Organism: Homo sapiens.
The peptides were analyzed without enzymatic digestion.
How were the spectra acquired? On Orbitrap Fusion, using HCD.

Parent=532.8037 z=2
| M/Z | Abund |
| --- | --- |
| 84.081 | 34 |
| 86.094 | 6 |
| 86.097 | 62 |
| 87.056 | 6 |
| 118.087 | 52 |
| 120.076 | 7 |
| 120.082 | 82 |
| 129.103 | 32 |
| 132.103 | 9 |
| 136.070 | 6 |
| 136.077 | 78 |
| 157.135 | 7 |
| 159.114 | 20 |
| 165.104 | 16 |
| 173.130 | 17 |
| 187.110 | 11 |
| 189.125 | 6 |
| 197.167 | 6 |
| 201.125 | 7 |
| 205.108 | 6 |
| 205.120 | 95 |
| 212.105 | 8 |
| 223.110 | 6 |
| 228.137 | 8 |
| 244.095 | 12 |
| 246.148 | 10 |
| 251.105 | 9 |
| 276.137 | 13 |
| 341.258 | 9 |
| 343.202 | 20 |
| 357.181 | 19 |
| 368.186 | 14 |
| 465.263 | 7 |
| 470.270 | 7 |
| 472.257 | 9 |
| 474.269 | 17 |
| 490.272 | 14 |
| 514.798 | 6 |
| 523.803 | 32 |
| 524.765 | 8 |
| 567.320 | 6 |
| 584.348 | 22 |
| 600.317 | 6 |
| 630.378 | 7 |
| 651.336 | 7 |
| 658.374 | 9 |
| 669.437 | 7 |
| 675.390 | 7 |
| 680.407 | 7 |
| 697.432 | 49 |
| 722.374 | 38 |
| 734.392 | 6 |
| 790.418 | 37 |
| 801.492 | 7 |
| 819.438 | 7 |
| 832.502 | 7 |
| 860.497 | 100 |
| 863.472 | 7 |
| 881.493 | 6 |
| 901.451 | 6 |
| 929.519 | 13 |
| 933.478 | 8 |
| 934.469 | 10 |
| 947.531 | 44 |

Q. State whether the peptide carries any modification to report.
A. Modifications to report: none.

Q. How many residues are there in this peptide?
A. 9 residues long.

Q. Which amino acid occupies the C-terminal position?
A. Valine, symbol V.

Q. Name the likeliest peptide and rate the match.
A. KVLNELYSV (prob. 99%)

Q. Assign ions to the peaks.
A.
- 84.081: imm(K-NH3)
- 86.097: imm(L/I)
- 87.056: imm(N)
- 118.087: y1
- 136.077: imm(Y)
- 187.110: y2-H2O
- 205.120: y2
- 223.110: internal YS-CO
- 228.137: internal LN
- 244.095: internal NE
- 251.105: internal YS
- 341.258: b3
- 357.181: internal LNE
- 368.186: y3
- 465.263: b8-H2O 2+
- 474.269: b8 2+
- 523.803: precursor-H2O 2+
- 567.320: b5-NH3
- 584.348: b5
- 669.437: a6
- 680.407: b6-NH3
- 697.432: b6
- 819.438: y7-H2O
- 832.502: a7
- 860.497: b7
- 929.519: b8-H2O
- 947.531: b8